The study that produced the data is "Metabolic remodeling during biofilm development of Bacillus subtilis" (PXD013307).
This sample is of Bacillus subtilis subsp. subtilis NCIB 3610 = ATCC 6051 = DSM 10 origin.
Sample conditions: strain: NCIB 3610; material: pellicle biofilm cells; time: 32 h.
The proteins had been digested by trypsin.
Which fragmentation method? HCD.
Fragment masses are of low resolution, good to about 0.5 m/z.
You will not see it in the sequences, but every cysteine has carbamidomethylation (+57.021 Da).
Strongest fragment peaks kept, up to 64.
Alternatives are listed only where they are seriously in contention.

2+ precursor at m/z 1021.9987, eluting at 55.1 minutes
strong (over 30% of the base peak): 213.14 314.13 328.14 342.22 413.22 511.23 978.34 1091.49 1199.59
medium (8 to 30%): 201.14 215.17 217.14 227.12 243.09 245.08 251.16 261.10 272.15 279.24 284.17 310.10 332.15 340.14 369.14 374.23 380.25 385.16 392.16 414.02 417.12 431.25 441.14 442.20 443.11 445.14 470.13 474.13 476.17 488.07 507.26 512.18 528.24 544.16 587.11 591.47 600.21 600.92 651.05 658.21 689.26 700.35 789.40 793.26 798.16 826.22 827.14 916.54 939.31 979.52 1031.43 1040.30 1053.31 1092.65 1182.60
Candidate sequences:
* TPEISFNYLGQFNDIER | 90%
Modified residues: none; Monoisotopic mass: 2041.9745 Da; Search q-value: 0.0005; Protein: Plipastatin synthase subunit C (ppsC, P39847); Location: 2436-2452; Neutral mass: 2041.983 Da; Order taken from the database: T1-E3, F6-N7, G10-Q11, F12-D14, I15-R17
Matched peaks: b3 328.14, a4 413.22, y8 978.34, y9 1091.49, y8+i 979.52, b5 528.24, y6 793.26, b4 441.14, y3 417.12, y9+i 1092.65, b3-18 310.10, b7 789.40